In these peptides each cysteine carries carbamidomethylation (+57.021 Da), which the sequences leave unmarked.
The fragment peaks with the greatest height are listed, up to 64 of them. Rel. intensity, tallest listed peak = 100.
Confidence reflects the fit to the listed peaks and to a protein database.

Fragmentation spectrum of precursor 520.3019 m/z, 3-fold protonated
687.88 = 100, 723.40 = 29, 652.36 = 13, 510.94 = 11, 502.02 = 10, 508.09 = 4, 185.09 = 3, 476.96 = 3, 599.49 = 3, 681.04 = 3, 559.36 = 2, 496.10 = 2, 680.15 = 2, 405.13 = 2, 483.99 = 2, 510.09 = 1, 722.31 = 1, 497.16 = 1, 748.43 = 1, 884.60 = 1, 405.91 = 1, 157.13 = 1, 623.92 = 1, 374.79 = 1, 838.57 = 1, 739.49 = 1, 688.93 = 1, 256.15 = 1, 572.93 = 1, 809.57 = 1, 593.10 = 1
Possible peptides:
* IAAGEVVER[Label:13C(6)15N(4)]PSSVVK[Label:13C(6)15N(2)] [0.90]
Mods: a heavy SILAC label on R9 and a heavy SILAC label on K15
Elemental formula: C55[13C]12H117N13[15N]6O22
Calculated mass: 1557.8845 Da
Precursor error: -0.4 ppm
Share of listed intensity explained: 71%
Cleavages seen: 4 of 14
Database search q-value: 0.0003
Source protein: DNA mismatch repair protein MutL (mutL, A6QGJ5)
Protein positions: 15-29
Neutral mass: 1557.884 Da
Assigned peaks: 559.36 is y10++; 652.36 is y12++; 687.88 is y13++; 723.40 is y14++; 185.09 is b2

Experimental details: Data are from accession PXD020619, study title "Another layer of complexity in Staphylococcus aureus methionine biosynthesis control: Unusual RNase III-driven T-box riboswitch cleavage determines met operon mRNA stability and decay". Species: Staphylococcus aureus subsp. aureus str. Newman. Digestion was done with trypsin. Fragment tolerance: 0.5 m/z.